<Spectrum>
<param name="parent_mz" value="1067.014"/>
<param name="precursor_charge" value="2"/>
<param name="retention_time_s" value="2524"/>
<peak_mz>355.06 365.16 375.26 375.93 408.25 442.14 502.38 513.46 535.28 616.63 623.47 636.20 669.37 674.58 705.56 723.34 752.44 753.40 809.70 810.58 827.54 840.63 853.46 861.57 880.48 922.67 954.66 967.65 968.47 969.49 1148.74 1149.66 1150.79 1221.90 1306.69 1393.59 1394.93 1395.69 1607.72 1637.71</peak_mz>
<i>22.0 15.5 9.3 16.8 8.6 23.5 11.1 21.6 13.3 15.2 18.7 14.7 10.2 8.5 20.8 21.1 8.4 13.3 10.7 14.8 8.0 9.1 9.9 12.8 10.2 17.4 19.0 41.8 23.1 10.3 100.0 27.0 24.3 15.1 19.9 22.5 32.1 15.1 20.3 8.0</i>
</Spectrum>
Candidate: ANTPAADVSSAPLEEM(ox)ASSLR (fairly confident)
Mods: oxidation on M16
Formula: C87H145N25O35S
Bond coverage: 5 of 20
Protein match: Inactive serine protease 39 (Prss39, O70169)
Protein positions: 312-332
Taxon: Mus musculus
Measured neutral mass: 2132.013 Da
Interpreted peaks:
  375.26 y3
  623.47 b7-H2O
  723.34 b8-NH3
  827.54 b9
  967.65 b11-H2O
  1148.74 y10
  1149.66 y10 isotope
  1306.69 y12
  1393.59 y13
  1607.72 y15

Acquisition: The sample comes from Mus musculus. The protein sample was treated with trypsin for digestion. For these measurements the instrument was LTQ Orbitrap Elite and fragmentation was done by CID. Fragments were measured at unit resolution, so match them within 0.5 m/z.